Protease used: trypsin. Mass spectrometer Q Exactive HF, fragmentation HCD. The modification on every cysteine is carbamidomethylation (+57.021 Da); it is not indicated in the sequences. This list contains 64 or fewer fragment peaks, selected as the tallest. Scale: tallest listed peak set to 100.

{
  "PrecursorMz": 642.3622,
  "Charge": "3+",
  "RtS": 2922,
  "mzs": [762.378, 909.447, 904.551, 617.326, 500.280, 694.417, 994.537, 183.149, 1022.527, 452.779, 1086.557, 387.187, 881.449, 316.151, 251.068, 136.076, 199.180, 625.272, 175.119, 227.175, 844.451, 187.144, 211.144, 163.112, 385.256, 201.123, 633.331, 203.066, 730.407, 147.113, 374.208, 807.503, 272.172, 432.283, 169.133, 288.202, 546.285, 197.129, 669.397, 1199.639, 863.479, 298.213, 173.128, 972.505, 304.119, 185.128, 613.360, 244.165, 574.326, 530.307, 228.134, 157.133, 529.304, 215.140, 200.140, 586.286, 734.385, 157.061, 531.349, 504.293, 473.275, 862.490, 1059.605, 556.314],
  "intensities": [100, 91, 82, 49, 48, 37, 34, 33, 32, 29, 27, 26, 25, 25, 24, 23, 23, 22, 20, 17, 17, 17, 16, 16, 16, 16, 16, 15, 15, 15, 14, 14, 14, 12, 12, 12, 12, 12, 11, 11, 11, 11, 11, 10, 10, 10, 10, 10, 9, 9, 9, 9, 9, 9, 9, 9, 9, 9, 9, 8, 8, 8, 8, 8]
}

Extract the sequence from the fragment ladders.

The uncharged mass of the precursor at m/z 642.3622 (3+) is 1924.065 Da.

y series | from C-terminus | start H2O + H+ (19.018):
y1 175.119: +156.101 = R
y2 288.202: +113.083 = L/I
y4 546.285: +258.083 = a mass that would fit E + E
y5 617.326: +71.041 = A
y6 730.407: +113.081 = L/I
y7 844.451: +114.044 = N
y8 972.505: +128.054 = Q
y9 1086.557: +114.052 = N
y10 1199.639: +113.082 = L/I
Interval from the last y ion to the full peptide (MH+): 725.43 = a gap, left open

Reading from the N-terminal end, the b series starts at a proton (1.007):
b2 203.066: +202.059 = a gap that may be A + M, or D + S (this step gives no order)
b3 316.151: +113.085 = L/I
b4 387.187: +71.036 = A
b5 500.280: +113.093 = L/I
b6 613.360: +113.080 = L/I

Given the precursor mass, the b ion at 613.360 and the y ion at 1199.639 break bonds that are 113.08 apart: L/I

So far the sequence reads [gap 202.059]LALLLLNQNLA[gap 258.083]LR, with masses in place of the unread parts. Read L as L or I.

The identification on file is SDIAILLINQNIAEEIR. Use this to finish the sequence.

- SD: calculated 202.059, observed 202.059
- EE: calculated 258.085, observed 258.083
The whole peptide comes to 1924.063 Da, against 1924.065 measured.

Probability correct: 99%
Assignments:
175.119 y1
203.066 b2
288.202 y2
298.213 int(IAI)
316.151 b3
387.187 b4
500.280 b5
546.285 y4
613.360 b6
617.326 y5
730.407 y6
844.451 y7
972.505 y8
1086.557 y9
1199.639 y10